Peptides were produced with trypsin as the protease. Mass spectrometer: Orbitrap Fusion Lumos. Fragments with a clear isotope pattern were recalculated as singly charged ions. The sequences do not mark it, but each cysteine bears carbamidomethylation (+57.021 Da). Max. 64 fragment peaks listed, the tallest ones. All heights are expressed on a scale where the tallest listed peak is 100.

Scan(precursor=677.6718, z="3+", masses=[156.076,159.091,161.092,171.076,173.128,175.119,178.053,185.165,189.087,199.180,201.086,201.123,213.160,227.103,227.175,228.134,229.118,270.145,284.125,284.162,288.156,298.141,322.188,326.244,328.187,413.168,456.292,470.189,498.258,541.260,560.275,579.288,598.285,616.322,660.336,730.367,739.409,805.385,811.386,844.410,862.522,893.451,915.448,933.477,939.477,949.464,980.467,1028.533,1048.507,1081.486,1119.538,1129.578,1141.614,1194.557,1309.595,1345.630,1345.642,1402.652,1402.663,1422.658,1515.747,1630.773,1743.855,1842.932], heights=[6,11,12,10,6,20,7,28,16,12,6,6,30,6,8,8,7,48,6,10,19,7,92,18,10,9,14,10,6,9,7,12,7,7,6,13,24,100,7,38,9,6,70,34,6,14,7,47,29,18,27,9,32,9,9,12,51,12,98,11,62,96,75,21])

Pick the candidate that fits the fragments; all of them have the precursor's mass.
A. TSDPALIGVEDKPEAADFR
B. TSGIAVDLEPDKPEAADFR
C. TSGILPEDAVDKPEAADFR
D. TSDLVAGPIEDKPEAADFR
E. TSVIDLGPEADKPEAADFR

Answer: E

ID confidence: 99%
What each peak is: [(161.09, "a2"), (171.08, "b2-H2O"), (175.12, "y1"), (185.17, "internal-VI-CO"), (189.09, "b2"), (201.09, "internal-EA"), (201.12, "internal-ID-CO"), (213.16, "internal-VI"), (227.10, "internal-PE"), (229.12, "internal-ID"), (270.15, "b3-H2O"), (284.13, "internal-GPE"), (288.16, "b3"), (298.14, "internal-PEA"), (322.19, "y2"), (328.19, "internal-VID"), (413.17, "internal-PEAD"), (498.26, "b5-H2O"), (541.26, "internal-PEADK"), (560.28, "y10 2+"), (579.29, "y5"), (805.39, "y7"), (933.48, "y8"), (1048.51, "y9"), (1119.54, "y10"), (1345.64, "y12"), (1402.66, "y13"), (1515.75, "y14"), (1630.77, "y15"), (1743.86, "y16"), (1842.93, "y17")]